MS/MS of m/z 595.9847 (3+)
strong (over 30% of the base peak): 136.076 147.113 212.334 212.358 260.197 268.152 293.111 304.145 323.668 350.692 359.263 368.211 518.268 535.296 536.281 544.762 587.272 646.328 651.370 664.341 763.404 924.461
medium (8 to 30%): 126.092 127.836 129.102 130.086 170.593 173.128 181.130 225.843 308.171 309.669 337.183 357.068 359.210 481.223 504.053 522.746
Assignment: EVHK[Acetyl]QVVDSAYEVIK [probable]
Intensity explained: 54%
Backbone bonds with an ion: 8 of 14
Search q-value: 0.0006
Measured neutral mass: 1784.932 Da
Order not shown by the fragments: E1-K4, D8-A10, Y11-E12
Fragment matches: {"126.092": "Imm-K(ac)-NH3", "129.102": "y1-H2O", "130.086": "y1-NH3", "136.076": "Imm-Y", "147.113": "y1", "260.197": "y2", "293.111": "int YE", "308.171": "int HK[Acetyl]", "323.668": "b5-H2O++", "359.263": "y3", "518.268": "b4-H2O", "535.296": "int VHK[Acetyl]Q", "536.281": "b4", "646.328": "b5-H2O", "651.370": "y5", "664.341": "b5", "763.404": "b6", "924.461": "y8"}

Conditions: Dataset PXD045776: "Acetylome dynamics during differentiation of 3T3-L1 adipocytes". Source organism: Mus musculus. Experimental condition: strain: 3T3-L1; material: differentiating adipocyte cells; extract: acetyl-lysine peptide immunoaffinity enrichment. Cleavage enzyme: trypsin. What were the spectra measured on? Q Exactive HF.